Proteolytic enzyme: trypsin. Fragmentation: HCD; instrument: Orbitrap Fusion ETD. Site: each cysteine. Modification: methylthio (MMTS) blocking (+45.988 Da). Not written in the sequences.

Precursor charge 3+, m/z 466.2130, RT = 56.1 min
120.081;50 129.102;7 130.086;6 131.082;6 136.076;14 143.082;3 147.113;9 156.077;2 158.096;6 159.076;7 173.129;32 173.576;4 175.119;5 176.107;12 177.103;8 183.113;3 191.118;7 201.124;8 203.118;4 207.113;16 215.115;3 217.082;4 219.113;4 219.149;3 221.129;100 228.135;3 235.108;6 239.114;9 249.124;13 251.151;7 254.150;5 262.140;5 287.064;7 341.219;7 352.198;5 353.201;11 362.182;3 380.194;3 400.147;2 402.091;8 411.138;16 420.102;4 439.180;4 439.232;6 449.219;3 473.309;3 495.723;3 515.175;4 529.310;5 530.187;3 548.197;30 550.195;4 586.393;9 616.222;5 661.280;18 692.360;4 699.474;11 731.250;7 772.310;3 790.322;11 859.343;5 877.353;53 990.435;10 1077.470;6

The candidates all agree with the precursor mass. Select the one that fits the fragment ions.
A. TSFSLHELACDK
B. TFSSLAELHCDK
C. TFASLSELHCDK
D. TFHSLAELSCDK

Candidate C: TFASLSELHCDK. In terms of matched b and y ions, the counts are 3 for A, 7 for B, 12 for C and 4 for D.

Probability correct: 99%
Fragment assignments: [(147.113, "y1"), (262.140, "y2"), (411.138, "y3"), (548.197, "y4"), (661.280, "y5"), (790.322, "y6"), (877.353, "y7"), (439.180, "y7^2"), (990.435, "y8"), (495.723, "y8^2"), (1077.470, "y9"), (249.124, "b2"), (129.102, "y1-H2O"), (130.086, "y1-NH3"), (530.187, "y4-H2O"), (772.310, "y6-H2O"), (859.343, "y7-H2O"), (221.129, "a2"), (131.082, "int. AS-CO"), (159.076, "int. AS"), (173.129, "int. SL-CO"), (183.113, "int. SL-H2O"), (191.118, "int. FA-CO"), (201.124, "int. SL"), (217.082, "int. SE"), (219.113, "int. FA"), (251.151, "int. LH"), (287.064, "int. HC"), (362.182, "int. ELH-H2O"), (380.194, "int. ELH"), (400.147, "int. LHC"), (402.091, "int. HCD"), (515.175, "int. LHCD"), (120.081, "immonium F")]